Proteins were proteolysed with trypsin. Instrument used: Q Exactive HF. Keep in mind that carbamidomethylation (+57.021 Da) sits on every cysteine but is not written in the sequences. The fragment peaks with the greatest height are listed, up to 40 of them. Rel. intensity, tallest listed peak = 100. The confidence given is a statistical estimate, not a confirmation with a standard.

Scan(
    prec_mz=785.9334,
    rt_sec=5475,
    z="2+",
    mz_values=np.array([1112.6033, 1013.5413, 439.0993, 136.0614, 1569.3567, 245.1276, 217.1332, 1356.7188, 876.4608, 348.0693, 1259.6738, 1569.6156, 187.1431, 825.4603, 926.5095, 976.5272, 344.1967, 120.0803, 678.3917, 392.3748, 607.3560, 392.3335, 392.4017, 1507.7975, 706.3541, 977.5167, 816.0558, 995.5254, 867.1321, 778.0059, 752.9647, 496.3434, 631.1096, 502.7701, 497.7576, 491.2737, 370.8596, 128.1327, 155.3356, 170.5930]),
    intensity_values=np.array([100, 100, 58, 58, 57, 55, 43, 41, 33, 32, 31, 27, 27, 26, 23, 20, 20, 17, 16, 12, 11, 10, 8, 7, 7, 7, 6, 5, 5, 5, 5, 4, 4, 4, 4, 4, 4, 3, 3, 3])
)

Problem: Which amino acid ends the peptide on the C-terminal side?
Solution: R, arginine.

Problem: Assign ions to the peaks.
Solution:
607.3560: y5
678.3917: y6 +A
825.4603: y7 +F
926.5095: y8 +T
1013.5413: y9 +S
1112.6033: y10 +V
1259.6738: y11 +F
1356.7188: y12 +P
995.5254: y9-H2O
187.1431: a2
217.1332: PF-CO internal
245.1276: PF internal
344.1967: PFV internal
120.0803: imm F

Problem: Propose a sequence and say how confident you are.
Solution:
#1 TIPFVSTFAAFLTR, high